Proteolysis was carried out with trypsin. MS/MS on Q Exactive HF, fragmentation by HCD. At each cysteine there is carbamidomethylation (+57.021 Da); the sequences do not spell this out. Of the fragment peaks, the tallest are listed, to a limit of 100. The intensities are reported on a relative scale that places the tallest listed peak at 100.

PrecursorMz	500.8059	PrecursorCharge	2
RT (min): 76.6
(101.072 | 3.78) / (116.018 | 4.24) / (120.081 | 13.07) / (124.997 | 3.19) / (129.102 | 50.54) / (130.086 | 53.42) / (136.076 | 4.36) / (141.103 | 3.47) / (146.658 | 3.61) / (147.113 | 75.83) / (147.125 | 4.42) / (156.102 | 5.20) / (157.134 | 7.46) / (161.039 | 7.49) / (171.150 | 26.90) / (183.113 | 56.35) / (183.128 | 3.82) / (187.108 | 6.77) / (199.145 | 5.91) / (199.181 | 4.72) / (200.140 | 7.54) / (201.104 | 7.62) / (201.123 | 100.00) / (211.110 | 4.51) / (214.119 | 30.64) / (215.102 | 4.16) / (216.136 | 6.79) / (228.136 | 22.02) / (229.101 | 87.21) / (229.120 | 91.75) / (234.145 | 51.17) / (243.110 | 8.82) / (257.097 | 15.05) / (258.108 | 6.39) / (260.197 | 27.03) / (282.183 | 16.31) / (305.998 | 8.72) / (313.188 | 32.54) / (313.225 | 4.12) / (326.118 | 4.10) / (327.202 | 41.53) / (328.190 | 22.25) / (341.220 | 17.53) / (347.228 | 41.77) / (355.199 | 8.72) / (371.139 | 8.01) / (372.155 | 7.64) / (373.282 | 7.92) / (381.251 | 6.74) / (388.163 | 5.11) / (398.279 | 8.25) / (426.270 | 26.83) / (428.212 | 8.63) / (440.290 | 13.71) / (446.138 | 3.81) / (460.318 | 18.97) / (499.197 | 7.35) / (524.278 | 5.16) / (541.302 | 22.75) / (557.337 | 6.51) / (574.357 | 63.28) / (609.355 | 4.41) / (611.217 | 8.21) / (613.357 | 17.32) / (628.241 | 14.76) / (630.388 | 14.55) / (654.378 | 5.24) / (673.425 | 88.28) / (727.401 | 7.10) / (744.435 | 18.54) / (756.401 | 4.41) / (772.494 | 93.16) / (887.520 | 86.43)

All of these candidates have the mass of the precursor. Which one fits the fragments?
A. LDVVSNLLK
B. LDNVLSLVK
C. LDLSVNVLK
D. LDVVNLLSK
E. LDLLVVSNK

D, i.e. LDVVNLLSK. Counting the matched b and y ions gives 9 for A, 4 for B, 5 for C, 12 for D and 4 for E.

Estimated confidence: high
Fragment matches: 129.10 y1-H2O; 130.09 y1-NH3; 147.11 y1; 171.15 int. VV-CO; 187.11 int. DV-CO; 199.15 int. VV; 200.14 int. NL-CO; 201.12 a2; 211.11 b2-H2O; 214.12 int. VN; 215.10 int. DV; 216.14 y2-H2O; 228.14 int. NL; 229.12 b2; 234.15 y2; 313.19 int. VVN; 327.20 int. VNL; 328.19 b3; 341.22 int. NLL; 347.23 y3; 426.27 int. VVNL; 428.21 int. DVVN; 440.29 int. VNLL; 460.32 y4; 524.28 b5-NH3; 541.30 b5; 557.34 y5-NH3; 574.36 y5; 654.38 b6; 673.43 y6; 772.49 y7; 887.52 y8